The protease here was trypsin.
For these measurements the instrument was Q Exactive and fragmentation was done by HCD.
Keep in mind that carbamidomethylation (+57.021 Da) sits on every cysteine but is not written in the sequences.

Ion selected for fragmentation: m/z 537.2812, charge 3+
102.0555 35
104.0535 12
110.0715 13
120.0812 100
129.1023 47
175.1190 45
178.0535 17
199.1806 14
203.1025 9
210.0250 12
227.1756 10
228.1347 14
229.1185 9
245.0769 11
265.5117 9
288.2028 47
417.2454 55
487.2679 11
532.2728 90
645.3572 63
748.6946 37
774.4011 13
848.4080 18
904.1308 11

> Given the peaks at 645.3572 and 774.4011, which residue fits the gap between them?
The step is 129.0439; glutamate (E) has residue mass 129.0426 and matches it.

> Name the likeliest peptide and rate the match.
KLNMFTTELDELR (confidence 99%)

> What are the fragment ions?
102.0555 (imm(E)), 104.0535 (imm(M)), 120.0812 (imm(F)), 175.1190 (y1), 203.1025 (internal TT), 228.1347 (internal LN), 229.1185 (internal LD), 245.0769 (internal DE), 288.2028 (y2), 417.2454 (y3), 487.2679 (b4), 532.2728 (y4), 645.3572 (y5), 774.4011 (y6)

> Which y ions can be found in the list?
y1, y2, y3, y4, y5 and y6.

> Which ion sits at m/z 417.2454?
Ion y3 is the peak at m/z 417.2454: the last 3 residues (ELR), charge 1+.

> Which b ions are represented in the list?
b4.

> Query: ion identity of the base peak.
The peak at m/z 120.0812 comes from imm(F), that is, the immonium ion of phenylalanine.